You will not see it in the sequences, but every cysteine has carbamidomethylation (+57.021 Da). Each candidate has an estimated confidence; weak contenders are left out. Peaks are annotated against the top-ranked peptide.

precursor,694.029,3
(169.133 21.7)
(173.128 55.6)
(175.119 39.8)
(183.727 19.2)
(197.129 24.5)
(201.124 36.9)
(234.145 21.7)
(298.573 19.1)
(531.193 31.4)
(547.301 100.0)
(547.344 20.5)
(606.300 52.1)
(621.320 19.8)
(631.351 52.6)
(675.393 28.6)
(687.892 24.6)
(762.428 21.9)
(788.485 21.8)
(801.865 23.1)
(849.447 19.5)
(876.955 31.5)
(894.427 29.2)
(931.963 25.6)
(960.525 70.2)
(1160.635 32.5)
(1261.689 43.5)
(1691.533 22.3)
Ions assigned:
ion	m/z
a2	173.128
y1	175.119
b2	201.124
y5	547.301
y12^2+	631.351
y6	675.393
y13^2+	687.892
y7	788.485
y17-NH3^2+	931.963
y9	960.525
y11	1160.635
y12	1261.689
Candidates: {"VTQDDFLTSLGDIKPAFGR": "high"}
Formula: C93H146N24O30; Calculated mass: 2079.0637 Da; Cleavages seen: 9 of 18; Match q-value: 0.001

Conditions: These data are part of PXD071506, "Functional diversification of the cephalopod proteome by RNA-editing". Species listed for the study: Homo sapiens and Doryteuthis pealeii. Digestion protease: trypsin. Fragmentation was carried out by HCD, with Orbitrap Exploris 480 as the instrument.